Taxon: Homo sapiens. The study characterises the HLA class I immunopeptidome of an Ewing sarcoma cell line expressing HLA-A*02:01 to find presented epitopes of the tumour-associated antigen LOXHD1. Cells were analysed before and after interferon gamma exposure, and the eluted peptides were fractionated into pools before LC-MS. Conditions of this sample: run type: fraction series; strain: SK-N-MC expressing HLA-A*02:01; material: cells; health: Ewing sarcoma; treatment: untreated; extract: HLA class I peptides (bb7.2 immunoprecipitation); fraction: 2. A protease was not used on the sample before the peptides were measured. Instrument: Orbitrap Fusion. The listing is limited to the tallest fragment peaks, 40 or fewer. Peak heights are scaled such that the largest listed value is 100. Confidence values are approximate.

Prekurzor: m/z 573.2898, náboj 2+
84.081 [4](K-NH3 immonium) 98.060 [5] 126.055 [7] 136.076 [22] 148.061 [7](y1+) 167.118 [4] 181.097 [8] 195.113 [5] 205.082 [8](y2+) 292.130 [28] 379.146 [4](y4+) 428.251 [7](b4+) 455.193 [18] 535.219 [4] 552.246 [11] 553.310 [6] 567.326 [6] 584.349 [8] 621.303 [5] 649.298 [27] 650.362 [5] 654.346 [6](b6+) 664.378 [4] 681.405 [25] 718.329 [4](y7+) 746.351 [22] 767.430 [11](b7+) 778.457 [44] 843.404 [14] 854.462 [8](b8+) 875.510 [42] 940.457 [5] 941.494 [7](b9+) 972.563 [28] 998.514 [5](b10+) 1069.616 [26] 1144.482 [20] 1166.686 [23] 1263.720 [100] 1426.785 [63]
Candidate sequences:
- KALDPEISSGE, probability 90%
Formula: C48H80N12O20 | Calculated mass: 1144.5612 Da | Mass error: +3.4 ppm | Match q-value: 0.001 | Source protein: Desmocollin-1 (DSC1, Q08554) | Residues: 494-504 | Measured neutral mass: 1144.565 Da